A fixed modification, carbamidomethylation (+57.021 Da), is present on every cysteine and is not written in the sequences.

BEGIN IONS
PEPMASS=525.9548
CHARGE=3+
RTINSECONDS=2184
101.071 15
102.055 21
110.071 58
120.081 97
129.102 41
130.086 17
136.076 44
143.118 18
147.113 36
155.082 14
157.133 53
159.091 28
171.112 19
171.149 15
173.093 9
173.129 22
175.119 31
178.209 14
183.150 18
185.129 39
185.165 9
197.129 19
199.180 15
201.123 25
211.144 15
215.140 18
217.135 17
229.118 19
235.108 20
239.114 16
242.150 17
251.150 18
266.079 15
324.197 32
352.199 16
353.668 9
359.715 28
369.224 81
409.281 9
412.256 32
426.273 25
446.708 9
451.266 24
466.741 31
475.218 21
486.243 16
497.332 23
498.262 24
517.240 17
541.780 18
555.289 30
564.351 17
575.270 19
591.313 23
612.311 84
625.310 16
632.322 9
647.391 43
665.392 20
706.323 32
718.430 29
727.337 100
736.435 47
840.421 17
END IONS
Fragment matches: 175.119 = y1; 369.224 = y3; 498.262 = y4; 555.289 = y5; 612.311 = y6; 727.337 = y7; 840.421 = y8; 239.114 = b2; 352.199 = b3; 451.266 = b4; 564.351 = b5; 665.392 = b6; 736.435 = b7; 647.391 = b6-H2O; 718.430 = b7-H2O; 359.715 = b7-H2O^2; 155.082 = TA-H2O internal; 157.133 = AL-CO internal; 173.093 = TA internal; 185.129 = AL internal; 197.129 = TL-H2O internal; 201.123 = LD-CO internal; 215.140 = TL internal; 229.118 = LD internal; 102.055 = immonium E; 110.071 = immonium H
Sequence: HTLVLTALDGGEPPR (confident, 99%)
Modified residues: none; Molecular formula: C69H114N20O22; Monoisotopic mass: 1574.8417 Da; Precursor mass error: +0.6 ppm; Share of listed intensity explained: 51%; Cleavages seen: 12 of 14; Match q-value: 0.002; Peptide ends: one end was not made by the enzyme; Residues the ladder does not order: H1-T2

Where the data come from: Sample conditions: run type: standard; material: synthetic tryptic peptide pool. Recorded with HCD fragmentation (instrument: Orbitrap Fusion ETD). Source: synthetic peptides.